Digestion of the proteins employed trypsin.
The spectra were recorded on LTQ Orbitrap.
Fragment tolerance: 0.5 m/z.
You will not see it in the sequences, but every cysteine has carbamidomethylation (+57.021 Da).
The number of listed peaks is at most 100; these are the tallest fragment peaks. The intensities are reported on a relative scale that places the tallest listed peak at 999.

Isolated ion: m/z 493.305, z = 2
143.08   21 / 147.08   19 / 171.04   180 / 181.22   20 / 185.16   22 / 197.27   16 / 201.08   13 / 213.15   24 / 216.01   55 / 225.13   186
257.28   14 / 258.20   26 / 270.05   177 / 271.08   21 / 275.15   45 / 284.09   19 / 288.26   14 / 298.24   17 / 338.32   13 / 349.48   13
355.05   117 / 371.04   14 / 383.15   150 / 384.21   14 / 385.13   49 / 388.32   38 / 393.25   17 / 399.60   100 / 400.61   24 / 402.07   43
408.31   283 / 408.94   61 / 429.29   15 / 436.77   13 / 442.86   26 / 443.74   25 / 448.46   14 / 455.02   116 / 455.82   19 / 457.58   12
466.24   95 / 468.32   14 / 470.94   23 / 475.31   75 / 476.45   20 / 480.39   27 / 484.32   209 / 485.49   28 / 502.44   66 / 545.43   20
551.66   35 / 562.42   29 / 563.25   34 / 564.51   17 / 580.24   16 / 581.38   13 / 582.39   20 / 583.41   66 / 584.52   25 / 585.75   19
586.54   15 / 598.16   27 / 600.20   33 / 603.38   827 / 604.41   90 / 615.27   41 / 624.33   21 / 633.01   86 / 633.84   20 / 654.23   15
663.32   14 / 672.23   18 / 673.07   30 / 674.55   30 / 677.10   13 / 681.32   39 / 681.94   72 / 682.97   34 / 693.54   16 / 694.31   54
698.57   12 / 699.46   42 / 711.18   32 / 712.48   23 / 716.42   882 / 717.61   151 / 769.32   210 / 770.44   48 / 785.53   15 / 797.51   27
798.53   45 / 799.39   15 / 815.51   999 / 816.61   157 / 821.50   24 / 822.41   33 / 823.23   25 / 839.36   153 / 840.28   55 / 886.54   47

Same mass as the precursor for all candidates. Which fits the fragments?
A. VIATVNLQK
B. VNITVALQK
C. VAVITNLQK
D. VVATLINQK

C, that is, VAVITNLQK. Per candidate, the matched b and y ions number 13 for A, 8 for B, 17 for C and 12 for D.

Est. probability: 0.99
Peak annotations: 143.08 [a2] | 171.04 [b2] | 258.20 [y2-NH3] | 270.05 [b3] | 275.15 [y2] | 383.15 [b4] | 384.21 [b4 M+1] | 388.32 [y3] | 408.31 [y7^2] | 466.24 [b5-H2O] | 502.44 [y4] | 603.38 [y5] | 604.41 [y5 M+1] | 694.31 [b7-NH3] | 699.46 [y6-NH3] | 716.42 [y6] | 717.61 [y6 M+1] | 797.51 [y7-H2O] | 798.53 [y7-NH3] | 799.39 [y7-NH3 M+1] | 815.51 [y7] | 816.61 [y7 M+1] | 821.50 [b8-H2O] | 822.41 [b8-NH3] | 839.36 [b8] | 840.28 [b8 M+1] | 886.54 [y8]